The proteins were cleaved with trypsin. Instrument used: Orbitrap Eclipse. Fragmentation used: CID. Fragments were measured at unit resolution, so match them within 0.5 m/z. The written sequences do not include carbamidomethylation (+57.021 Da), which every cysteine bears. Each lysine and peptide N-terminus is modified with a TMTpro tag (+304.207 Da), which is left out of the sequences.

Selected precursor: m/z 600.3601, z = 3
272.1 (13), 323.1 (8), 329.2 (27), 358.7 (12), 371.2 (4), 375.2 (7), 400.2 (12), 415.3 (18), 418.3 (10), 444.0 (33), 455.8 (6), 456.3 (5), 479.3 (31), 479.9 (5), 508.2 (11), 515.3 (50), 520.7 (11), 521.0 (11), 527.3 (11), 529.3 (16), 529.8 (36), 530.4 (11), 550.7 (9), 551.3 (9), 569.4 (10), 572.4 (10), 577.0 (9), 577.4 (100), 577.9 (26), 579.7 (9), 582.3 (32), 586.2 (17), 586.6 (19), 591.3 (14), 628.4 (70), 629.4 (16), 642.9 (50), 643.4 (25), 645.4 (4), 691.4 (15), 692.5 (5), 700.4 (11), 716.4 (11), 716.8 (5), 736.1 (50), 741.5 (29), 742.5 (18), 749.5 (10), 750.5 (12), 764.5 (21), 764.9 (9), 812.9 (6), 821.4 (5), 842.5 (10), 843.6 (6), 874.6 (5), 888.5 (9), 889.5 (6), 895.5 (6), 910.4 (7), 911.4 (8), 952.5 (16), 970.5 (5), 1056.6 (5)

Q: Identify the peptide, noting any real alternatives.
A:
* QVLALGATLLDAGPR - 99%

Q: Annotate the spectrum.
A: {"b9-H2O++": 577.4, "y6": 628.4, "b10++": 642.9, "b12++": 736.1, "y5": 515.3, "b8++": 529.8, "b6++": 444.0, "b7++": 479.3, "y7": 741.5, "y3": 329.2, "b13++": 764.5, "b9++": 586.6, "y7 M+1": 742.5, "y6 M+1": 629.4, "b11-H2O++": 691.4, "y2": 272.1, "y4": 400.2, "b8-H2O++": 521.0, "b11++": 700.4, "b4": 716.4, "y8": 842.5, "y9-H2O": 895.5, "y8 M+1": 843.6, "y10": 970.5, "b3": 645.4, "y7++": 371.2}

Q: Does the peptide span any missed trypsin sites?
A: Count: 0.